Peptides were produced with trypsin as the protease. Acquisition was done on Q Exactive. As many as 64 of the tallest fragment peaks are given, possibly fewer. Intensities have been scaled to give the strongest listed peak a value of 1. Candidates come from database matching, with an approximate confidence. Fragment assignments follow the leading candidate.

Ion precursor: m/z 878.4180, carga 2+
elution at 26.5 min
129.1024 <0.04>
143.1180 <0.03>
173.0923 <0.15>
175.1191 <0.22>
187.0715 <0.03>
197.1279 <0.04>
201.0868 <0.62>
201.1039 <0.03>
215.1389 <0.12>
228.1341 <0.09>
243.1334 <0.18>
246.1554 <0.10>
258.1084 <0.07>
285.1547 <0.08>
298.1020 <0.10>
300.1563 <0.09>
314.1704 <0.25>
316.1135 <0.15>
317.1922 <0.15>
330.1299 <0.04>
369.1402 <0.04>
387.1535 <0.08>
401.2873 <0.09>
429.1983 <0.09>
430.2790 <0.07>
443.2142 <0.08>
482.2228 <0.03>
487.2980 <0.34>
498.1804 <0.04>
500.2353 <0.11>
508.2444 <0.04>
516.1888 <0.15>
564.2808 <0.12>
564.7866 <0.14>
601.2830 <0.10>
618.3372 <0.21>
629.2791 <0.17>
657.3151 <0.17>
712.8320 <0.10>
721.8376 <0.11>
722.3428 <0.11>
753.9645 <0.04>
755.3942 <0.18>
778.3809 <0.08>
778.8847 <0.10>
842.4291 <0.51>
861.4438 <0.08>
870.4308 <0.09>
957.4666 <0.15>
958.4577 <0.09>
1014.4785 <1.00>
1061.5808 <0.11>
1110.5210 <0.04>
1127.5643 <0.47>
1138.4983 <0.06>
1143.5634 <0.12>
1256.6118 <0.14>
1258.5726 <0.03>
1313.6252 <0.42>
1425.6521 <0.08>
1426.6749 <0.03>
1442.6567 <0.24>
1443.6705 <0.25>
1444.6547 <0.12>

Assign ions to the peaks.
y_10 = 1014.4785; b_2 = 201.0868; y_8 = 842.4291; y_11 = 1127.5643; y_13 = 1313.6252; y_5 = 487.2980; y_14 isotope = 1443.6705; b_3 = 314.1704; y_14 = 1442.6567; y_1 = 175.1191; y_6 = 618.3372; y_7 = 755.3942; internal EI = 243.1334; y_13^2+ = 657.3151; b_6 = 629.2791; a_2 = 173.0923; y_3 = 317.1922; y_9 = 957.4666; internal EGE = 316.1135; y_11^2+ isotope = 564.7866; y_12 = 1256.6118; y_11^2+ = 564.2808; internal EI-28 = 215.1389; y_14^2+ isotope = 722.3428; y_14^2+ = 721.8376; b_5 = 500.2353; y_15^2+ isotope = 778.8847; internal EGE-18 = 298.1020; y_2 = 246.1554; y_14-18^2+ = 712.8320; a_6 = 601.2830; internal EIEG = 429.1983; internal IEG = 300.1563; b_4 = 443.2142; y_15^2+ = 778.3809; y_14-17 = 1425.6521; y_4 = 430.2790; b_11 = 1138.4983; y_11-17 = 1110.5210; internal EG = 187.0715; b_5-18 = 482.2228

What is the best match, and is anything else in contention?
AEIEGEIGDSHMGLAAR
Conf.: 99%

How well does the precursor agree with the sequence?
The mass error is -2.4 ppm, as the calculated m/z is 878.4202.

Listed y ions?
y1, y2, y3, y4, y5, y6, y7, y8, y9, y10, y11, y12, y13, y14 and y15.

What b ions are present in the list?
b2, b3, b4, b5, b6 and b11.

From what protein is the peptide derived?
Protein RecA (recA, P65977, Salmonella typhimurium), residues 154 to 170 (not unique: other genes encoding it, 5).